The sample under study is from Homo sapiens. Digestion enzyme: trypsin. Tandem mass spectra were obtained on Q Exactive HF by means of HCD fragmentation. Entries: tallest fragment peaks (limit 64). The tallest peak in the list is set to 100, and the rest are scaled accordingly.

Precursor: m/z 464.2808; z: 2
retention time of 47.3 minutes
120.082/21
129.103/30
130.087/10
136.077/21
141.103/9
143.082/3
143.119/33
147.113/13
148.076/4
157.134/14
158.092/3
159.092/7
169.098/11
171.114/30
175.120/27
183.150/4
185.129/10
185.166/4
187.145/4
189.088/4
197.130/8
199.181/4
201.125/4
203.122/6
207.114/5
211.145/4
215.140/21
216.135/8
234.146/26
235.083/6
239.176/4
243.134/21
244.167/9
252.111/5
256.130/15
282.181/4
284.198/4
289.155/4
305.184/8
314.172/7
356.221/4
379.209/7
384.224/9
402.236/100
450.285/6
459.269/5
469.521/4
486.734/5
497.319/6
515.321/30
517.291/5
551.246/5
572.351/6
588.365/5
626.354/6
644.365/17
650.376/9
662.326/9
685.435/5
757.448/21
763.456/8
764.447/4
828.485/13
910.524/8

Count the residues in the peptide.
9 residues long.

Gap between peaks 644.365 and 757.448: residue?
Observed difference: 113.083. Matching residue: leucine or isoleucine (L/I). Residue mass: 113.084.

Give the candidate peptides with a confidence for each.
VALELPASK
Chance of being right: 99%

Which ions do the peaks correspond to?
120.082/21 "?"
129.103/30 "y1-H2O"
130.087/10 "y1-NH3"
136.077/21 "?"
141.103/9 "int(PA-CO)"
143.082/3 "?"
143.119/33 "a2"
147.113/13 "y1"
148.076/4 "?"
157.134/14 "int(AL-CO)"
158.092/3 "?"
159.092/7 "?"
169.098/11 "int(PA)"
171.114/30 "b2"
175.120/27 "?"
183.150/4 "int(LP-CO)"
185.129/10 "int(AL)"
185.166/4 "?"
187.145/4 "?"
189.088/4 "?"
197.130/8 "?"
199.181/4 "?"
201.125/4 "?"
203.122/6 "?"
207.114/5 "?"
211.145/4 "int(LP)"
215.140/21 "int(LE-CO)"
216.135/8 "y2-H2O"
234.146/26 "y2"
235.083/6 "?"
239.176/4 "?"
243.134/21 "int(LE)"
244.167/9 "?"
252.111/5 "?"
256.130/15 "int(PAS)"
282.181/4 "int(LPA)"
284.198/4 "b3"
289.155/4 "?"
305.184/8 "y3"
314.172/7 "y6-NH3++"
356.221/4 "int(LEL)"
379.209/7 "?"
384.224/9 "y4-H2O"
402.236/100 "y4"
450.285/6 "?"
459.269/5 "?"
469.521/4 "?"
486.734/5 "?"
497.319/6 "?"
515.321/30 "y5"
517.291/5 "?"
551.246/5 "?"
572.351/6 "?"
588.365/5 "?"
626.354/6 "y6-H2O"
644.365/17 "y6"
650.376/9 "?"
662.326/9 "?"
685.435/5 "?"
757.448/21 "y7"
763.456/8 "?"
764.447/4 "?"
828.485/13 "y8"
910.524/8 "?"

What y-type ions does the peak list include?
y1, y2, y3, y4, y5, y6, y7 and y8.

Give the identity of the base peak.
The peak at m/z 402.236 is the ion y4, which here means the last 4 residues (PASK), charge 1+.

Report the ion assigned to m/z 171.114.
Identity of m/z 171.114: b2 - the first 2 residues (VA), charge 1+.

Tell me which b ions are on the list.
b2 and b3.